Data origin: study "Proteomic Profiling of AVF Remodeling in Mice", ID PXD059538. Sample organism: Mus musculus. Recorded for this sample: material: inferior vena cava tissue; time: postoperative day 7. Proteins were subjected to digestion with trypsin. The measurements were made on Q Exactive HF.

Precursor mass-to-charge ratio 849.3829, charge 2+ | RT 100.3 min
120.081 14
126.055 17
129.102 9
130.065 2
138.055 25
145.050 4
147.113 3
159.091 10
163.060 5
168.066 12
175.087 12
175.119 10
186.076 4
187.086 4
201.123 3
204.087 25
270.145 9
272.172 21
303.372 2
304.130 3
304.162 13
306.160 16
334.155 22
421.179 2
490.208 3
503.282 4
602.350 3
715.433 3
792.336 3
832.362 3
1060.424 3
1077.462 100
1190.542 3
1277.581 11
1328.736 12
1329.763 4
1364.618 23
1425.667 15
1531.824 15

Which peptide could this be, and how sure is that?
1. FWSSLPSTVC(+57.02)NDER [0.99]

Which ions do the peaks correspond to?
| m/z | ion |
|---|---|
| 1077.46 | y9+ |
| 1364.62 | y12+ |
| 334.16 | b2+ |
| 306.16 | a2+ |
| 120.08 | immonium F |
| 304.16 | y2+ |
| 1277.58 | y11+ |
| 175.12 | y1+ |
| 159.09 | immonium W |
| 490.21 | b4-H2O+ |
| 792.34 | y6+ |
| 1190.54 | y10+ |
| 201.12 | internal-SL |

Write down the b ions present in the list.
b2.